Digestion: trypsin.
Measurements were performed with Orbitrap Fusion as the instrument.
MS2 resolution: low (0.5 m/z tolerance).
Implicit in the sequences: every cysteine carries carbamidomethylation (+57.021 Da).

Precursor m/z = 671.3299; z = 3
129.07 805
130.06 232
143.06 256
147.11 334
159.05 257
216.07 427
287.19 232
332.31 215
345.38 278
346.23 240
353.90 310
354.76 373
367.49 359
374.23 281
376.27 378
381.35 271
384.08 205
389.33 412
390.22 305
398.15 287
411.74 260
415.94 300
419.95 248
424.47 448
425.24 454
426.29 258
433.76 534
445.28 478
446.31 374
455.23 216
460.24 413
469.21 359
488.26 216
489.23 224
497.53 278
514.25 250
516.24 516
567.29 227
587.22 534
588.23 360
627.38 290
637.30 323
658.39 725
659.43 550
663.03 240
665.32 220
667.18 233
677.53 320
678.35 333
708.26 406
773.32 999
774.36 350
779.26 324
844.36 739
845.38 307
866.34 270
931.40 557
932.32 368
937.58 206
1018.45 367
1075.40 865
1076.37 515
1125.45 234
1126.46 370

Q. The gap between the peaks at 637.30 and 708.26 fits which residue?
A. The gap equals 70.96 and corresponds to alanine (A), which has a residue mass of 71.04.

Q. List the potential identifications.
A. HGKNEAAASAGSSADAAAANIK
Estimated probability: 99%
Alternative assignments: none

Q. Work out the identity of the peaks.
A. 773.32 is y8+, 1075.40 is y12+, 129.07 is y1-H2O+, 844.36 is y9+, 658.39 is y7+, 931.40 is y10+, 433.76 is b9++, 587.22 is y6+, 516.24 is y5+, 1076.37 is y12+ isotope, 445.28 is y4+, 708.26 is b7+, 354.76 is b7++, 932.32 is y10+ isotope, 1018.45 is y11+, 469.21 is b10++, 774.36 is y8+ isotope, 147.11 is y1+, 779.26 is b8+, 637.30 is b6+, 374.23 is y3+, 497.53 is b11++, 866.34 is b9+, 489.23 is b11-NH3++ or b11-H2O++, 665.32 is prec-H2O+++, 332.31 is b11+++